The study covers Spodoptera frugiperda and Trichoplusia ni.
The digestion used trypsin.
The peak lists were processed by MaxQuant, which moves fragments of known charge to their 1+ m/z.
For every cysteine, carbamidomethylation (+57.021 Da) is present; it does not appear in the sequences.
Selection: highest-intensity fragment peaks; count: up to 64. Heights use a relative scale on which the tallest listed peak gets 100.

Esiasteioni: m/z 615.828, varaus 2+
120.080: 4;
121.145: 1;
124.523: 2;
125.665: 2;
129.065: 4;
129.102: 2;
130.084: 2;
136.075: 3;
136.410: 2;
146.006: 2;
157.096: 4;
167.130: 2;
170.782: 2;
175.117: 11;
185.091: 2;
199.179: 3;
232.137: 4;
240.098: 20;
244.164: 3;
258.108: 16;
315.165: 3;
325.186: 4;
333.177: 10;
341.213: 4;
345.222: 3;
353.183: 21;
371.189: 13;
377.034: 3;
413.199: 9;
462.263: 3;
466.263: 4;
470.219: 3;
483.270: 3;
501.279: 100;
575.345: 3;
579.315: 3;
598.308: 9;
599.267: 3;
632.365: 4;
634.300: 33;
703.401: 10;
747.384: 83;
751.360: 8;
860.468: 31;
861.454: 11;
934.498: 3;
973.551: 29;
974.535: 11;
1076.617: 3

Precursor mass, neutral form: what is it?
1229.641 Da; that is (m/z − 1.00728) times 2.

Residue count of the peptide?
Length: 10 residues.

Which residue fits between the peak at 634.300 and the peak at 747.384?
Observed 113.084, residue mass 113.084, matched to leucine or isoleucine (L/I).

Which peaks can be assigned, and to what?
175.12: y1 +R; 232.14: y2 +G; 345.22: y3 +L; 634.30: y5 +CE; 747.38: y6 +L; 860.47: y7 +I; 973.55: y8 +L; 258.11: b2 +EQ; 371.19: b3 +L; 240.10: b2-H2O; 353.18: b3-H2O; 466.26: b4-H2O

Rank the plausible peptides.
EQLILCELGR (99%)

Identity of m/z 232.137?
Identity of m/z 232.137: y2 - the last 2 residues (GR), charge 1+.

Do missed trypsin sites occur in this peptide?
None present.

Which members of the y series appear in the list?
y1, y2, y3, y5, y6, y7 and y8.